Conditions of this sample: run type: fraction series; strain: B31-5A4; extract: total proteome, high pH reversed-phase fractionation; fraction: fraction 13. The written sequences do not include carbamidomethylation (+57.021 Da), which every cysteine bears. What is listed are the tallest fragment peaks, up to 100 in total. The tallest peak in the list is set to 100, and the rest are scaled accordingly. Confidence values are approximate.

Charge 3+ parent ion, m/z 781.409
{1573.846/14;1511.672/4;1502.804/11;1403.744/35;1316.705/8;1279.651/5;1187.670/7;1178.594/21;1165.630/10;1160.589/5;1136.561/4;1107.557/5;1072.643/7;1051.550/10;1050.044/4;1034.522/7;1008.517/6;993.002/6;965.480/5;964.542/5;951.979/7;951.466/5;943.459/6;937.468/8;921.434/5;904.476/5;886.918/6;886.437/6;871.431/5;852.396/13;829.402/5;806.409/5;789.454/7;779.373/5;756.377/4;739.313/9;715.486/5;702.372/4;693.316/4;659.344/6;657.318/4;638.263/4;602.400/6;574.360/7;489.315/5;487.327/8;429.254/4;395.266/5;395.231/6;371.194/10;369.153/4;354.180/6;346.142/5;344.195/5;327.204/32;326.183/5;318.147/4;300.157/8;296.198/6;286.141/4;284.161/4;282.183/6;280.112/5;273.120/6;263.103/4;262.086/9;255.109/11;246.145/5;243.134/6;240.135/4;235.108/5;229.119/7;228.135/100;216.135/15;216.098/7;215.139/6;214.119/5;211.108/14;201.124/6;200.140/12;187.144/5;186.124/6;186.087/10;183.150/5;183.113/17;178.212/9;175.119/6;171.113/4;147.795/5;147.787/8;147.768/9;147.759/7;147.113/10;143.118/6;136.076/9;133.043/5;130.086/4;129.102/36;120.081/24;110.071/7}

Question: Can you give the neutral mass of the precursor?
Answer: 2341.205 Da, found by subtracting 1.00728 from the m/z and multiplying the difference by 3.

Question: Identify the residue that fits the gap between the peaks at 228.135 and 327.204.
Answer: The interval measures 99.069 and matches valine (V), residue mass 99.068.

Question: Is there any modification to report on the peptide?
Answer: None.

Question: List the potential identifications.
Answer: LNVLTCFSKDIFDSQSKLNI
Estimated confidence: 0.99
Could also be: n/a

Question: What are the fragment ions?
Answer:
246.145	y2
487.327	y4
574.360	y5
789.454	y7
395.231	y7 2+
904.476	y8
1051.550	y9
1279.651	y11
951.979	y16 2+
1008.517	y17 2+
228.135	b2
327.204	b3
1178.594	b10
229.119	y2-NH3
1034.522	y9-NH3
943.459	y16-NH3 2+
211.108	b2-NH3
1160.589	b10-H2O
200.140	a2
326.183	internal QSK-H2O
344.195	internal QSK
120.081	imm. F
133.043	imm. C(cam)